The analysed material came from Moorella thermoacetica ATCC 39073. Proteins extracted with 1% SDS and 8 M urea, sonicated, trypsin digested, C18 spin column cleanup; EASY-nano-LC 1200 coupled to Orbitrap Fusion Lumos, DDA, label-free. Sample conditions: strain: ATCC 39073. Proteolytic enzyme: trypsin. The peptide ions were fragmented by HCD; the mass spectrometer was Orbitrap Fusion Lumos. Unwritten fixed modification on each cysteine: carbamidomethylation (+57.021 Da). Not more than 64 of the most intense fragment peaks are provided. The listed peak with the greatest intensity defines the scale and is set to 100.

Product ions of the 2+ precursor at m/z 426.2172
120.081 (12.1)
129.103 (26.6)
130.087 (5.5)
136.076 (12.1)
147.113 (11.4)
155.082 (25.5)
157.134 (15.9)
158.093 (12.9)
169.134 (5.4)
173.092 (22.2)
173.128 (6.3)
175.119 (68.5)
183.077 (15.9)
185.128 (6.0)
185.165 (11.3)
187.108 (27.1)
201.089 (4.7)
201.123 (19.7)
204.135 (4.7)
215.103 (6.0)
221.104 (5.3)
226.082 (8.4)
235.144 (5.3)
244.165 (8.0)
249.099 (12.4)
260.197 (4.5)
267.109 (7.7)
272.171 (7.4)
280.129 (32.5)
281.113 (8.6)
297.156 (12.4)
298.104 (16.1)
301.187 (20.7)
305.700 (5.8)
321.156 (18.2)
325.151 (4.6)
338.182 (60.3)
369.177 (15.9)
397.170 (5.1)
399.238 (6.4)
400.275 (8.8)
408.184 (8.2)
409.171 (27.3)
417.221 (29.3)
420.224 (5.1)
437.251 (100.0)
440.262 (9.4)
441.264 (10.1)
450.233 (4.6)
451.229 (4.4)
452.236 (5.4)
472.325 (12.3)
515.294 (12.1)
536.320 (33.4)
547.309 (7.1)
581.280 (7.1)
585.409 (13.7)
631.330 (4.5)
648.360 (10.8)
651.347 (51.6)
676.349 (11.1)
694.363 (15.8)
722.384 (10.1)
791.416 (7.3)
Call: EADVVYR 99%
PTMs: none
Monoisotopic mass: 850.4185 Da
Mass error: +1.6 ppm
Explained intensity: 47%
Cleavages seen: 6 of 6
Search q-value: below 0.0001
Precursor neutral mass: 850.420 Da
Labelled peaks: 136.08 is Imm-Y; 158.09 is y1-NH3; 173.09 is a2; 175.12 is y1; 183.08 is b2-H2O; 187.11 is int DV-CO; 201.09 is b2; 215.10 is int DV; 298.10 is b3-H2O; 321.16 is y2-NH3; 338.18 is y2; 397.17 is b4-H2O; 420.22 is y3-NH3; 437.25 is y3; 536.32 is y4; 651.35 is y5; 722.38 is y6